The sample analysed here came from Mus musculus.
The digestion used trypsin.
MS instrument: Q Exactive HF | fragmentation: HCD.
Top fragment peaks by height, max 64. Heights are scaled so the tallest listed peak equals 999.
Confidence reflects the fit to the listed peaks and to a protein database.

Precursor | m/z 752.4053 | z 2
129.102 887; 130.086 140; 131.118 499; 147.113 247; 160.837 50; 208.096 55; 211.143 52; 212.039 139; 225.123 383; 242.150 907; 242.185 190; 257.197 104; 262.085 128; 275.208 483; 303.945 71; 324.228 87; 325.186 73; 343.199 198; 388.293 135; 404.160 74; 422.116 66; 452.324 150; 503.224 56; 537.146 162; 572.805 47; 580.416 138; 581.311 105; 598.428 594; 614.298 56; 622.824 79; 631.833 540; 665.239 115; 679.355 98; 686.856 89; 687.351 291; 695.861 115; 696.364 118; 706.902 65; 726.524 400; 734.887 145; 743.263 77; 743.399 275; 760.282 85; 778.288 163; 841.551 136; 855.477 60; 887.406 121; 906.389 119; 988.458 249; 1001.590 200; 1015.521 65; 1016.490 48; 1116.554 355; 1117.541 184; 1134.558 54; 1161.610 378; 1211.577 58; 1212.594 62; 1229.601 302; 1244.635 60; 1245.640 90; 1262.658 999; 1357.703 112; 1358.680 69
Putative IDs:
- LQTC[Carbamidomethyl]C[Carbamidomethyl]DKPLLKK (high)
Mods: carbamidomethylation on C4 and carbamidomethylation on C5; Calculated monoisotopic mass: 1502.7949 Da; Precursor error: +0.8 ppm; Neutral mass: 1502.796 Da
Assigned peaks: 129.102 (y1-H2O), 130.086 (y1-NH3), 147.113 (y1), 211.143 (PL internal), 225.123 (b2-NH3), 242.150 (b2), 242.185 (LK internal), 257.197 (y2-H2O), 262.085 (TC[Carbamidomethyl] internal), 275.208 (y2), 324.228 (PLL internal), 325.186 (b3-H2O), 343.199 (b3), 388.293 (y3), 404.160 (C[Carbamidomethyl]DK internal), 422.116 (TC[Carbamidomethyl]C[Carbamidomethyl] internal), 452.324 (KPLL internal), 503.224 (b4), 537.146 (TC[Carbamidomethyl]C[Carbamidomethyl]D internal), 581.311 (y9++), 598.428 (y5), 622.824 (y10-H2O++), 631.833 (y10++), 679.355 (b11++), 686.856 (y11-H2O++), 687.351 (y11-NH3++), 695.861 (y11++), 696.364 (y11++ iso1), 726.524 (y6), 743.399 (precursor-H2O++), 760.282 (b6-H2O), 778.288 (b6), 841.551 (y7), 906.389 (b7), 1001.590 (y8), 1161.610 (y9), 1229.601 (b10), 1244.635 (y10-H2O), 1245.640 (y10-NH3), 1262.658 (y10), 1357.703 (b11)